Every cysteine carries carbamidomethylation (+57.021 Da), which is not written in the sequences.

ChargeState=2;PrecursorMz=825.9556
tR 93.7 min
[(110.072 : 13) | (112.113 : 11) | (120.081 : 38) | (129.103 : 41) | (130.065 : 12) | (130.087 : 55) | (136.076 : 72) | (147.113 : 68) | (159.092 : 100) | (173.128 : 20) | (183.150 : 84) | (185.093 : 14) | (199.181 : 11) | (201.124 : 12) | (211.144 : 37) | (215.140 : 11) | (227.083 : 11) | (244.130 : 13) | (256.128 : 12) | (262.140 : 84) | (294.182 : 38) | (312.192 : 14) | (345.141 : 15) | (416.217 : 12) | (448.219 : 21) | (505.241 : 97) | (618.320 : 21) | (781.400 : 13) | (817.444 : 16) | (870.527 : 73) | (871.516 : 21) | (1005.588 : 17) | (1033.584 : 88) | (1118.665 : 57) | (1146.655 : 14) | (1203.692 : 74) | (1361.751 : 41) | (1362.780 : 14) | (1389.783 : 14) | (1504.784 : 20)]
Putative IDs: {"RPFGVSLLYIGWDK": "90%"}
Calculated monoisotopic mass: 1649.8930 Da
Precursor error: +2.2 ppm
Share of listed intensity explained: 69%
Bonds covered: 6 of 13
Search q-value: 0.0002
Species: Homo sapiens
Measured neutral mass: 1649.897 Da
Residues whose order the peaks leave open: R1-L8
Fragment assignments:
120.081  imm(F)
129.103  y1-H2O
130.087  y1-NH3
136.076  imm(Y)
147.113  y1
159.092  imm(W)
173.128  SL-CO internal
201.124  SL internal
244.130  y2-H2O
262.140  y2
448.219  y3
505.241  y4
618.320  y5
781.400  y6
817.444  p-NH3(2+)
870.527  b8
1005.588  a9
1033.584  b9
1146.655  b10
1203.692  b11
1389.783  b12
1504.784  b13

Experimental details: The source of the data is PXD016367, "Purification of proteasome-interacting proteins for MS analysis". The sample originates from Homo sapiens. The peptides come from proteins digested with trypsin. Mass spectrometer Q Exactive, fragmentation HCD.